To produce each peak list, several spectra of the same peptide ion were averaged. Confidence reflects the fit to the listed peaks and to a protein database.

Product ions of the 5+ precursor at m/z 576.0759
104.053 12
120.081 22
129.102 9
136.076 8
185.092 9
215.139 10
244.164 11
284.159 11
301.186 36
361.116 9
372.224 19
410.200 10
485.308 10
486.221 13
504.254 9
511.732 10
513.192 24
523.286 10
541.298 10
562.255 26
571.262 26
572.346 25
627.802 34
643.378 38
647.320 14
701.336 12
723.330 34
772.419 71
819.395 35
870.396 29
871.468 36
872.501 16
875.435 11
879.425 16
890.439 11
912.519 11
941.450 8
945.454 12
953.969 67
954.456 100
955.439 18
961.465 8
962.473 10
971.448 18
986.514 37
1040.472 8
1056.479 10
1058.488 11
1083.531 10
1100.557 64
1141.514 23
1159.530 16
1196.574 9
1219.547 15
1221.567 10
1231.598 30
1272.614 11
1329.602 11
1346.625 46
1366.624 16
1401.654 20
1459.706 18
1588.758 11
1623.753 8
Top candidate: NPGDEPIFTSTLELDM[Oxidation]NDVEASLAGPK [fairly confident, 95%]
Formula: C123H194N30O47S
Calculated mass: 2875.3433 Da
Intensity explained: 44%
Backbone bonds with an ion: 17 of 26
From protein: Aconitate hydratase A (acnA, P25516)
Position in protein: 352-378
Taxon: Escherichia coli
Residues whose order the peaks leave open: N1-E5, P6-I7, L14-M16, D18-V19, P26-K27
Fragment annotation: imm M = 104.053, imm F = 120.081, y1-H2O = 129.102, internal-TL = 215.139, y2 = 244.164, y3-NH3 = 284.159, y3 = 301.186, y4 = 372.224, y5 = 485.308, b5 = 513.192, y6 = 572.346, y7 = 643.378, b7 = 723.330, y8 = 772.419, b8 = 870.396, b9 = 971.448, y10 = 986.514, b10-H2O = 1040.472, b10 = 1058.488, y11-NH3 = 1083.531, y11 = 1100.557, b11-H2O = 1141.514, b11 = 1159.530, b12 = 1272.614, b13 = 1401.654

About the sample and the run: The biological source of the sample is Escherichia coli. Precursor fragmentation: HCD.